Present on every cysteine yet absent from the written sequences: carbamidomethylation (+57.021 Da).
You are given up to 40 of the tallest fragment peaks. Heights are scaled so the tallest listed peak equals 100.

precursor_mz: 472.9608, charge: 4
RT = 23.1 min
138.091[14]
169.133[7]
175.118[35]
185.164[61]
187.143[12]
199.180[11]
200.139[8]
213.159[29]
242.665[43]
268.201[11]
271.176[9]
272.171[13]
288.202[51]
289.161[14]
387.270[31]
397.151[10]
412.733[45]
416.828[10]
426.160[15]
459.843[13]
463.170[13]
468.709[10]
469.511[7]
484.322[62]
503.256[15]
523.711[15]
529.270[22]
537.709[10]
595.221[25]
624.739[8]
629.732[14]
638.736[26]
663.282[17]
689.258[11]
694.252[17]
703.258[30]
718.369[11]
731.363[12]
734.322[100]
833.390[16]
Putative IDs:
1. [+42.0106]-QM[+15.9949]SHEHEHDSEPVLR, very high, 98%
Chemical formula: C77H117N25O29S
Monoisotopic mass: 1887.8170 Da
Error: -1.5 ppm
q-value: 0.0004
Protein's organism: Nitrososphaera viennensis
Neutral mass: 1887.814 Da
Stretches of unproven order: Q1-H8
Fragment ions: 175.118: y1 | 288.202: y2 | 387.270: y3 | 484.322: y4 | 242.665: y4^2 | 537.709: b8^2 | 595.221: b9^2 | 397.151: b9^3 | 638.736: b10^2 | 426.160: b10^3 | 703.258: b11^2 | 271.176: y2-NH3 | 734.322: y12-NH3^2 | 629.732: b10-H2O^2 | 694.252: b11-H2O^2 | 468.709: parent-NH3^4 | 185.164: internal VL-CO | 213.159: internal VL

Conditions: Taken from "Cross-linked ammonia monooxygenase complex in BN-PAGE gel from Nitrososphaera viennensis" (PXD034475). The sample was prepared from Nitrososphaera viennensis EN76. Recorded for this sample: strain: EN76; material: membrane protein complex (ammonia monooxygenase band); treatment: DSSO cross-linking; medium: freshwater medium with ammonium chloride and pyruvate, continuous culture; extract: DDM membrane extract, BN-PAGE band 7. The peptides come from proteins digested with trypsin. Recorded with HCD fragmentation (instrument: Q Exactive HF).